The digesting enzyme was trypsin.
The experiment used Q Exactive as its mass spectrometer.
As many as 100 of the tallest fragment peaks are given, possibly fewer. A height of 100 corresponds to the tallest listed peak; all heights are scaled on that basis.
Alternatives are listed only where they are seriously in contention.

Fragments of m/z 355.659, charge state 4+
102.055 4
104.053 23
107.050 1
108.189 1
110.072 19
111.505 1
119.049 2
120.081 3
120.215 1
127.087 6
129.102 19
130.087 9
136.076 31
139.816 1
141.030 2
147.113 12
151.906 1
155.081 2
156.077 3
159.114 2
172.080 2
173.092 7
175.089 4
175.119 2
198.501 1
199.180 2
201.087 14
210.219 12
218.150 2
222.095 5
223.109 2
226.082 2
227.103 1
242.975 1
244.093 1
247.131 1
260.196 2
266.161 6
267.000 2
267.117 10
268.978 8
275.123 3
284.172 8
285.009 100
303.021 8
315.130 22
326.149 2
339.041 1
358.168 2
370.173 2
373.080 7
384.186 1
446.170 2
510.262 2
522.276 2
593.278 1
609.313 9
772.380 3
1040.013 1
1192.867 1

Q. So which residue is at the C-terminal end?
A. K (lysine).

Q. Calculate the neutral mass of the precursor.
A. 1418.607 Da = 4 × (m/z − 1.00728).

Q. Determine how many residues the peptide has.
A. 12 residues.

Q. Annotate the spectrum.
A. y1 (147.11) | y2 (284.17) | y4 (522.28) | y5 (609.31) | y6 (772.38) | b2 (201.09) | b3 (315.13) | b4 (446.17) | y1-H2O (129.10) | y1-NH3 (130.09) | y2-H2O (266.16) | a2 (173.09) | internal-STH (326.15) | imm(E) (102.06) | imm(M) (104.05) | imm(H) (110.07) | imm(Y) (136.08)

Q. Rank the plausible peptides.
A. AENMAMYSTHHK (0.99)

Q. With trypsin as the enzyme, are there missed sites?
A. No missed cleavages.